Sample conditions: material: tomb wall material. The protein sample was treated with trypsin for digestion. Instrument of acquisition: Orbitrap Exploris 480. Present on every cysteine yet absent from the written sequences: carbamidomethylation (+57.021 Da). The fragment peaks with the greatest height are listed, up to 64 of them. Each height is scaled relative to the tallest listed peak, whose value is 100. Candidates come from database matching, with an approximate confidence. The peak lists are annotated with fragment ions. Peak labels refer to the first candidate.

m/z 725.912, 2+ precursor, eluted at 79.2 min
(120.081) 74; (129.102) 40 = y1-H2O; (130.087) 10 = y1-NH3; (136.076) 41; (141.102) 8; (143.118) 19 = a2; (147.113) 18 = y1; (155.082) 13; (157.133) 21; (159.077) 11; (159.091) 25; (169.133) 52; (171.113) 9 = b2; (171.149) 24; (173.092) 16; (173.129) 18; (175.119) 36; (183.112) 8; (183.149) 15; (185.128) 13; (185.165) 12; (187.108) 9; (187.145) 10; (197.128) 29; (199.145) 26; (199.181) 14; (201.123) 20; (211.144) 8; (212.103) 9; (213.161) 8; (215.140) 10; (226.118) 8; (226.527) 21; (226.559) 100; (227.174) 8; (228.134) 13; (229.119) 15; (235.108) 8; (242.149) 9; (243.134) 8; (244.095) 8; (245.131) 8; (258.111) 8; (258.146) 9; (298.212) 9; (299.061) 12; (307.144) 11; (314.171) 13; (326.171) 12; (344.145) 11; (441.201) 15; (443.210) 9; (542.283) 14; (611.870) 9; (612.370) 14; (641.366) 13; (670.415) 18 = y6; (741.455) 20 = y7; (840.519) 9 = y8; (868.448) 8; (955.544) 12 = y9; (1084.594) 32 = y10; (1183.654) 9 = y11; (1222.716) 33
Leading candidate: GLPVEDVAPEALLK
Assignment confidence: 0.90
Formula: C66H111N15O21; Cleavages seen: 8 of 13; Residues the ladder does not order: G1-L2, P9-L13